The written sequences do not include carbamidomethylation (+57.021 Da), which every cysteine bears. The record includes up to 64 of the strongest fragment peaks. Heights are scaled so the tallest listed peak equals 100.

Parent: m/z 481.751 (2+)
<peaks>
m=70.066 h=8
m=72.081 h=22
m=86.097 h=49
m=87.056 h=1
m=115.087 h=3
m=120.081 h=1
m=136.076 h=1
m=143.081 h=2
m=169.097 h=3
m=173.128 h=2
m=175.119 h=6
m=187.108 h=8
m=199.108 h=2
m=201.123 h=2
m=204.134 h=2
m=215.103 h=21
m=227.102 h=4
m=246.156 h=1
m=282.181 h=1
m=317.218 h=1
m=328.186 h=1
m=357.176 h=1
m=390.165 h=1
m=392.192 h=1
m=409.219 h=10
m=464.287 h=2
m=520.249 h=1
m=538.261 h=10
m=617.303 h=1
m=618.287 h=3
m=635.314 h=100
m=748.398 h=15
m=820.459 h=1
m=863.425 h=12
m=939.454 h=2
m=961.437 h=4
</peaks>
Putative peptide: VDLPEYAR [0.99]
Modifications: none
Monoisotopic mass: 961.4869 Da
Explained intensity: 90%
Cleavages seen: 7 of 7
Protein match: Putative subtilase family protein (NCAV_0189, A0A2K5AP55)
Location: 1456-1463
Taxon: Candidatus Nitrosocaldus
Measured neutral mass: 961.487 Da
Residues whose order the peaks leave open: none
Fragment matches: 635.314 -> y(5), 86.097 -> imm L/I, 72.081 -> imm V, 215.103 -> b(2), 748.398 -> y(6), 863.425 -> y(7), 409.219 -> y(3), 538.261 -> y(4), 187.108 -> a(2), 70.066 -> imm P, 175.119 -> y(1), 227.102 -> internal-PE, 618.287 -> y(5)-17, 199.108 -> internal-PE-28, 390.165 -> internal-PEY, 617.303 -> y(5)-18, 136.076 -> imm Y, 328.186 -> b(3), 392.192 -> y(3)-17, 246.156 -> y(2), 520.249 -> y(4)-18

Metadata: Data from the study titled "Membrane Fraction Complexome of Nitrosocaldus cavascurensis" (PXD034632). The sample was prepared from Candidatus Nitrosocaldus cavascurensis. Recorded for this sample: material: cell membrane fraction; medium: freshwater medium with 1 mM ammonium chloride and 1 mM pyruvate; setting: bioreactor batch culture at 68 °C, pH 7.0; extract: n-dodecyl-beta-D-maltoside solubilized membrane proteins, blue-native PAGE gel bands. The peptides result from digestion with trypsin. The instrument in this experiment was Q Exactive HF. The software merged each recognised isotope cluster into one peak at charge 1.